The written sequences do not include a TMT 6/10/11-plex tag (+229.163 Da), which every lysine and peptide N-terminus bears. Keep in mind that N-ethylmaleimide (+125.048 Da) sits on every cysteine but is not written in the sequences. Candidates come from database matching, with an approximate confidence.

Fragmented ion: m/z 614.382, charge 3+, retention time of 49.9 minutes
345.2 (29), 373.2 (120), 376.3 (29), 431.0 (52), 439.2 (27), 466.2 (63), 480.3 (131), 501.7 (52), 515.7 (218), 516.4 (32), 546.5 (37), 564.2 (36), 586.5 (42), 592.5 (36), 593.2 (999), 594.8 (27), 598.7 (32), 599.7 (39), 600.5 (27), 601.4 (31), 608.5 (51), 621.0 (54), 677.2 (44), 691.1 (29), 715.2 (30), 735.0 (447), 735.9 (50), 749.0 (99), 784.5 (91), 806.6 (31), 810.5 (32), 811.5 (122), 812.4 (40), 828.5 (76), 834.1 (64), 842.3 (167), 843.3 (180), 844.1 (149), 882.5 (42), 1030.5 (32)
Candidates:
* N(deam)KTGVAPIIDVVR [99%]
PTMs: deamidation on N1
Calculated monoisotopic mass: 1840.1188 Da
Explained intensity: 39%
From protein: Large ribosomal subunit protein uL15 (Rpl27a, P14115)
Neutral mass: 1840.124 Da
Stretches of unproven order: K2-V5, P7-I8, I9-D10
Marked peaks: 345.2 b1, 373.2 y3, 480.3 b5++, 515.7 b6++, 601.4 y5, 621.0 b8++, 735.0 b10++, 749.0 y12++, 784.5 b11++, 811.5 y7, 812.4 y7 13C, 834.1 b12++, 882.5 y8, 1030.5 b6

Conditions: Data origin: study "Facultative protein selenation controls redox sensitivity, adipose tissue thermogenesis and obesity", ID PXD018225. organism=Mus musculus. Digest: trypsin. The measurements used LTQ Orbitrap Velos as the mass spectrometer and CID for fragmentation. Fragment m/z values are accurate only to about 0.5.